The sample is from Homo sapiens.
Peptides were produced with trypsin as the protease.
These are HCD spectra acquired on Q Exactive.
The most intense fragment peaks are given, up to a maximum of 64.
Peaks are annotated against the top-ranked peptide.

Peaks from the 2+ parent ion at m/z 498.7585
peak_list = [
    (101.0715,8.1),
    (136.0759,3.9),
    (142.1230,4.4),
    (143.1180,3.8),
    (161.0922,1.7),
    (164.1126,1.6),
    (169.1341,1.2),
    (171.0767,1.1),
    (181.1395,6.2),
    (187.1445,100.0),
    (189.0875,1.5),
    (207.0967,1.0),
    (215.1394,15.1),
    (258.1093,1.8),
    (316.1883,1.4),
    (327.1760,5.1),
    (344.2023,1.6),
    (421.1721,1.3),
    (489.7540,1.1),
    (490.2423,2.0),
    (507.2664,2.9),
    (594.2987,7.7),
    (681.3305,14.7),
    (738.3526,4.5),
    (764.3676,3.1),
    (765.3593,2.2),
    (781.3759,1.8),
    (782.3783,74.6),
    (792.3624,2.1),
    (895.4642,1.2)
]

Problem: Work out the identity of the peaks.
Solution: 181.1395 -> y_1; 344.2023 -> y_2; 507.2664 -> y_3; 594.2987 -> y_4; 681.3305 -> y_5; 782.3783 -> y_6; 895.4642 -> y_7; 215.1394 -> b_2; 316.1883 -> b_3; 164.1126 -> y_1-NH3; 327.1760 -> y_2-NH3; 764.3676 -> y_6-H2O; 765.3593 -> y_6-NH3; 187.1445 -> a_2; 489.7540 -> p-H2O(2+); 161.0922 -> int. TS-CO; 171.0767 -> int. TS-H2O; 189.0875 -> int. TS; 136.0759 -> Y immonium

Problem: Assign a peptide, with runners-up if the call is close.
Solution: TITSSYYR[+6.0201]
Confidence: 99%

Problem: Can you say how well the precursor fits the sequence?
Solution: Since the calculated m/z is 498.7582, the error works out to +0.5 ppm.

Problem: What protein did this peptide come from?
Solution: Ras-related protein Rab-1A (RAB1A, P62820), residues 75 to 82; number of other genes with the same peptide: 2.

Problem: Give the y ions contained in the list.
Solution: y1, y2, y3, y4, y5, y6 and y7.

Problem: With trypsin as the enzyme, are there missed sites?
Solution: None present.